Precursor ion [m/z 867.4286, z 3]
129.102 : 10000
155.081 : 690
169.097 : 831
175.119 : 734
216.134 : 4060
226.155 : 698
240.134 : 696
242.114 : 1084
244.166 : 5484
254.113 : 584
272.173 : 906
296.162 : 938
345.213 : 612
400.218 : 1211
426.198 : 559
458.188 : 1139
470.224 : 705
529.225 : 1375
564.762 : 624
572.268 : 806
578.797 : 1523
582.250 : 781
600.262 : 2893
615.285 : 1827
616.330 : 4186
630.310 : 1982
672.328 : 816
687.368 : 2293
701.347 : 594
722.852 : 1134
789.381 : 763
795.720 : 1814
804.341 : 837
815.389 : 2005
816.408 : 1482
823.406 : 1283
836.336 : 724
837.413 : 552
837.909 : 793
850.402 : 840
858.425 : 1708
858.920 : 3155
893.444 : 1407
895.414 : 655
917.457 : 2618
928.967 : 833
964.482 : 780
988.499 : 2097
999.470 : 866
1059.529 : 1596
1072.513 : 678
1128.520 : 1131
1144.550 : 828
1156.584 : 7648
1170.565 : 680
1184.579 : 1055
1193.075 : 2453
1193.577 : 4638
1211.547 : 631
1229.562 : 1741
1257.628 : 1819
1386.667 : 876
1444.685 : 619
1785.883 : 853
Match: SKPGSSEAAPSSKETPAATEAPSSTPK
Confidence in the match: 99%
Chemical formula: C108H178N30O44
Intensity explained: 75%
Measured neutral mass: 2599.264 Da
Residues whose order the peaks leave open: S1-K2, G4-S5, S6-E7, P10-S11, S12-K13, P22-S24, P26-K27
Peak annotations:
129.102 : 10000 [y1-H2O]
155.081 : 690 [PG internal]
169.097 : 831 [AP internal]
175.119 : 734 [unknown]
216.134 : 4060 [b2]
226.155 : 698 [y2-H2O]
240.134 : 696 [AAP internal]
242.114 : 1084 [PGS internal]
244.166 : 5484 [y2]
254.113 : 584 [unknown]
272.173 : 906 [unknown]
296.162 : 938 [b3-NH3]
345.213 : 612 [y3]
400.218 : 1211 [PSSK internal]
426.198 : 559 [unknown]
458.188 : 1139 [PGSSE internal]
470.224 : 705 [PAATE internal]
529.225 : 1375 [PGSSEA internal]
564.762 : 624 [unknown]
572.268 : 806 [unknown]
578.797 : 1523 [y12++]
582.250 : 781 [unknown]
600.262 : 2893 [unknown]
615.285 : 1827 [unknown]
616.330 : 4186 [y6]
630.310 : 1982 [PSSKET internal]
672.328 : 816 [b14++]
687.368 : 2293 [y7]
701.347 : 594 [unknown]
722.852 : 1134 [b15++]
789.381 : 763 [unknown]
795.720 : 1814 [y25+++]
804.341 : 837 [unknown]
815.389 : 2005 [b9]
816.408 : 1482 [y8]
823.406 : 1283 [unknown]
836.336 : 724 [unknown]
837.413 : 552 [unknown]
837.909 : 793 [unknown]
850.402 : 840 [unknown]
858.425 : 1708 [unknown]
858.920 : 3155 [unknown]
893.444 : 1407 [y18++]
895.414 : 655 [b10-NH3]
917.457 : 2618 [y9]
928.967 : 833 [y19++]
964.482 : 780 [y20++]
988.499 : 2097 [y10]
999.470 : 866 [b11]
1059.529 : 1596 [y11]
1072.513 : 678 [y22++]
1128.520 : 1131 [unknown]
1144.550 : 828 [y24++]
1156.584 : 7648 [y12]
1170.565 : 680 [unknown]
1184.579 : 1055 [unknown]
1193.075 : 2453 [y25++]
1193.577 : 4638 [y25++ 13C]
1211.547 : 631 [unknown]
1229.562 : 1741 [unknown]
1257.628 : 1819 [y13]
1386.667 : 876 [y14]
1444.685 : 619 [b15]
1785.883 : 853 [y18]

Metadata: Derived from Homo sapiens. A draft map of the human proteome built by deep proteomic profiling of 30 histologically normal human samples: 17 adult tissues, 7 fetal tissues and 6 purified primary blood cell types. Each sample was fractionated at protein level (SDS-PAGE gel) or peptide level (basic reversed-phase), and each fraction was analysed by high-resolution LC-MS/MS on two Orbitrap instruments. Sample details: clinical group: histologically normal; time: adult; material: frontal cortex; extract: basic reversed-phase peptide fractionation; method: basic reversed-phase fractionation, LTQ Orbitrap Elite; fraction: 04. Fragmentation by HCD.